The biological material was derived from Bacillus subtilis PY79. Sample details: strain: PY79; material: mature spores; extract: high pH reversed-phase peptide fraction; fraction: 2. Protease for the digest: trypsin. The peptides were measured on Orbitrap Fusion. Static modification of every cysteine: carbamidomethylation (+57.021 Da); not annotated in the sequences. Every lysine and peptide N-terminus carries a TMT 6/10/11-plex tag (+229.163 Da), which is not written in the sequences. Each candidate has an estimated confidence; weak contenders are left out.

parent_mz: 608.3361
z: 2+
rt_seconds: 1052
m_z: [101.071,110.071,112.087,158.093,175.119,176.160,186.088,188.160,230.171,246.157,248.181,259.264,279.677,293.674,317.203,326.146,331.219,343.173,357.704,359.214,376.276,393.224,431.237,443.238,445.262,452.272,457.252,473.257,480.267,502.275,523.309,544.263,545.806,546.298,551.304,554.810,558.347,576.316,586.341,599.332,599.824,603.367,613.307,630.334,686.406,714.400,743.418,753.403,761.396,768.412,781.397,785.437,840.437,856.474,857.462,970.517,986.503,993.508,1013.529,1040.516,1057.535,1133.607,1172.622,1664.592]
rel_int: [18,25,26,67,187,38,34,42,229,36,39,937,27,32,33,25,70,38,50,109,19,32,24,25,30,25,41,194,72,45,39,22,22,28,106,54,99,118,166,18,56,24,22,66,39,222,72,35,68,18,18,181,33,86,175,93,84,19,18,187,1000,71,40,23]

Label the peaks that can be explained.
101.071	Q immonium
112.087	R-NH3 immonium
158.093	y1-NH3
175.119	y1
230.171	whole tag
246.157	y2
331.219	a1
343.173	y3-NH3
359.214	b1
431.237	y4
445.262	a2
473.257	b2
502.275	y5
558.347	a3
586.341	b3
599.332	parent-H2O²⁺
599.824	parent-NH3²⁺
613.307	y6-NH3
630.334	y6
686.406	a4
714.400	b4
743.418	y7
768.412	b5-NH3
785.437	b5
840.437	y8-NH3
856.474	b6
857.462	y8
970.517	b7

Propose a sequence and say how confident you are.
ENIQAANAR 99%

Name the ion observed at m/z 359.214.
m/z 359.214 = b1; the first residue (E), charge 1+.

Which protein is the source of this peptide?
Uncharacterized oxidoreductase YqkF (yqkF, P54569), residues 274 to 282.

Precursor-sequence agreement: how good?
The m/z should be 608.3358 in theory, so the error is +0.5 ppm.

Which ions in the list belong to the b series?
b1, b2, b3, b4, b5, b6 and b7.